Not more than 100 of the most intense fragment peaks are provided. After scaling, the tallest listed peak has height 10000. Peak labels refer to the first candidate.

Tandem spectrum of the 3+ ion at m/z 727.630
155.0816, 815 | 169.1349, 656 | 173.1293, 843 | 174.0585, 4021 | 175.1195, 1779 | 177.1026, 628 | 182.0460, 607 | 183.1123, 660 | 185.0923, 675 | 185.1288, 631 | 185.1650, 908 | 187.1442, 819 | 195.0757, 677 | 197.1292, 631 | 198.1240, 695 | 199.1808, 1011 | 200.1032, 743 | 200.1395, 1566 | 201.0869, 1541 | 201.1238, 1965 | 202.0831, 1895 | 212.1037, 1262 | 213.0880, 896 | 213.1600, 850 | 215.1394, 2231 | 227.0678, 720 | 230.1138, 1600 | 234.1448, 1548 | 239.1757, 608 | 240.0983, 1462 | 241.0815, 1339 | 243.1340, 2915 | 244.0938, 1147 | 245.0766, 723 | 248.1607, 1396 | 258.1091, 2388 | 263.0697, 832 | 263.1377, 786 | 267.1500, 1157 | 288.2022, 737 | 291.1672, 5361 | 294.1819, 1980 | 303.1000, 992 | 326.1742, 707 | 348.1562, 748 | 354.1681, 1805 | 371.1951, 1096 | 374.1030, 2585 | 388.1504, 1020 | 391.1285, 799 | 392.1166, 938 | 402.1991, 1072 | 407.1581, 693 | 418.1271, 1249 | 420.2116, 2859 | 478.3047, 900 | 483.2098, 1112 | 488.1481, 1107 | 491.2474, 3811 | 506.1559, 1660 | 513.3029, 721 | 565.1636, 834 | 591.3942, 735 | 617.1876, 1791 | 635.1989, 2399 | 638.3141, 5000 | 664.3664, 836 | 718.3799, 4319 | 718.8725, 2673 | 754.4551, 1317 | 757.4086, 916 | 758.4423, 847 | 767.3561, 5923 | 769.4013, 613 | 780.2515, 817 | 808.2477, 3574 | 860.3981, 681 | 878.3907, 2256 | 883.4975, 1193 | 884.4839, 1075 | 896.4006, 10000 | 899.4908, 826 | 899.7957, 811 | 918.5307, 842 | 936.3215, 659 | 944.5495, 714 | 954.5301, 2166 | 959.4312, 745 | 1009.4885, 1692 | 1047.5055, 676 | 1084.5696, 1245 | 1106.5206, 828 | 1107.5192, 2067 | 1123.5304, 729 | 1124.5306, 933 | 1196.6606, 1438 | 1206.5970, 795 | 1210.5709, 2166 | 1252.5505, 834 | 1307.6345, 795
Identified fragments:
| m/z | ion |
|---|---|
| 896.40 | y8 |
| 767.36 | y7 |
| 291.17 | y3 |
| 638.31 | y6 |
| 174.06 | b1 |
| 491.25 | y5 |
| 808.25 | b6 |
| 420.21 | y4 |
| 258.11 | internal AEG |
| 878.39 | y8-H2O |
| 1210.57 | y11 |
| 1009.49 | y9 |
| 506.16 | internal EDM[Oxidation]N |
| 234.14 | y2 |
| 240.10 | internal AEG-H2O |
| 418.13 | b3 |
| 402.20 | y4-H2O |
| 303.10 | b2 |
| 1124.53 | y10 M+1 |
| 565.16 | b4 |
| 780.25 | a6 |
| 391.13 | internal M[Oxidation]NE |
| 348.16 | internal EFA |
| 1123.53 | y10 |
| 407.16 | internal NEY |
Assignment: [Acetyl]-MEDM[Oxidation]NEYSNIEEFAEGSK
ID confidence: firm
Also possible: nothing close
Modified residues: acetylation on the N-terminus and oxidation on M4
Molecular formula: C90H133N21O38S2
Calculated mass: 2179.8562 Da
From protein: Heterogeneous nuclear ribonucleoprotein D-like (Hnrnpdl, Q9Z130)
Location: 1-18
Species: Mus musculus
Neutral mass: 2179.868 Da

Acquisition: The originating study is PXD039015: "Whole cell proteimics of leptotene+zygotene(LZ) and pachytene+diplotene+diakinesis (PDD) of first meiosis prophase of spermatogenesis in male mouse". Source organism: Mus musculus. Proteins were proteolysed with trypsin. The spectra come from Q Exactive Plus, and fragmentation was by HCD.